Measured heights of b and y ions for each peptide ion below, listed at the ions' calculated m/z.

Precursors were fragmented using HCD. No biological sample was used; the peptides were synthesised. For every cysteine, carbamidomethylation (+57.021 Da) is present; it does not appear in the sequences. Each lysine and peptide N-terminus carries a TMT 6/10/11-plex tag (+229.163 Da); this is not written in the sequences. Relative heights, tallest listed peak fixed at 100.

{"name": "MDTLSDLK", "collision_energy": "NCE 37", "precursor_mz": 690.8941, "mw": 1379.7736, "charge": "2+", "peakList": [[361.2107, 25, "b1"], [376.2757, 44, "y1"], [476.2376, 88, "b2"], [489.3598, 100, "y2"], [577.2853, 38, "b3"], [604.3867, 15, "y3"], [690.3694, 39, "b4"], [777.4014, 15, "b5"], [804.5028, 14, "y5"], [892.4283, 90, "b6"], [905.5505, 29, "y6"], [1005.5124, 13, "b7"], [1020.5775, 16, "y7"]]}

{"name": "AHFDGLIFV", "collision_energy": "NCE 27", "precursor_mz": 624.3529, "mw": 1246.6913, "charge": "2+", "peakList": [[265.1547, 33, "y2"], [350.6844, 2, "b4^2"], [378.2387, 2, "y3"], [379.1952, 26, "b5^2"], [435.7372, 100, "b6^2"], [438.2662, 2, "b2"], [492.2792, 57, "b7^2"], [565.8134, 10, "b8^2"], [585.3347, 2, "b3"], [700.3616, 3, "b4"], [757.3831, 4, "b5"], [870.4671, 25, "b6"], [983.5512, 21, "b7"]]}

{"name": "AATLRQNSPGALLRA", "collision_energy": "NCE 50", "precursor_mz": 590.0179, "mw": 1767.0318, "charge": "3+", "peakList": [[246.1561, 15, "y2"], [301.2073, 50, "b1"], [349.2214, 2, "y7^2"], [359.2401, 10, "y3"], [371.7423, 11, "b5^2"], [372.2444, 66, "b2"], [435.7716, 2, "b6^2"], [472.3242, 12, "y4"], [473.2921, 100, "b3"], [492.7930, 11, "b7^2"], [513.7881, 3, "y10^2"], [536.3090, 19, "b8^2"], [543.3613, 7, "y5"], [584.8354, 5, "b9^2"], [586.3762, 30, "b4"], [591.8387, 2, "y11^2"], [600.3828, 22, "y6"], [613.3462, 47, "b10^2"], [648.3807, 2, "y12^2"], [648.8647, 19, "b11^2"], [697.4355, 34, "y7"], [742.4773, 6, "b5"], [761.9488, 3, "b13^2"], [784.4676, 10, "y8"], [898.5105, 10, "y9"], [1026.5691, 7, "y10"], [1225.6851, 5, "b10"]]}

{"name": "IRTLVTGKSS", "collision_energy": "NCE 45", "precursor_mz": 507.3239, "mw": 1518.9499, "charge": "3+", "peakList": [[106.0499, 10, "y1"], [193.0819, 17, "y2"], [250.1813, 36, "b2^2"], [300.7052, 22, "b3^2"], [343.2543, 51, "b1"], [357.2472, 19, "b4^2"], [406.7814, 7, "b5^2"], [485.8160, 10, "b7^2"], [550.3398, 25, "y3"], [589.3588, 7, "y9^2"], [607.3613, 72, "y4"], [708.4089, 100, "y5"], [713.4871, 16, "b4"], [807.4774, 23, "y6"], [812.5555, 14, "b5"], [920.5614, 9, "y7"], [970.6247, 22, "b7"], [1021.6091, 7, "y8"]]}

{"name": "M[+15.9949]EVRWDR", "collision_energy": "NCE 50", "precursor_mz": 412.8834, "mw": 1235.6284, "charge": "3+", "peakList": [[175.1190, 100, "y1"], [290.1459, 21, "y2"], [316.6668, 2, "y4^2"], [366.2010, 9, "y5^2"], [377.2056, 4, "b1"], [430.7223, 2, "y6^2"], [476.2252, 35, "y3"]]}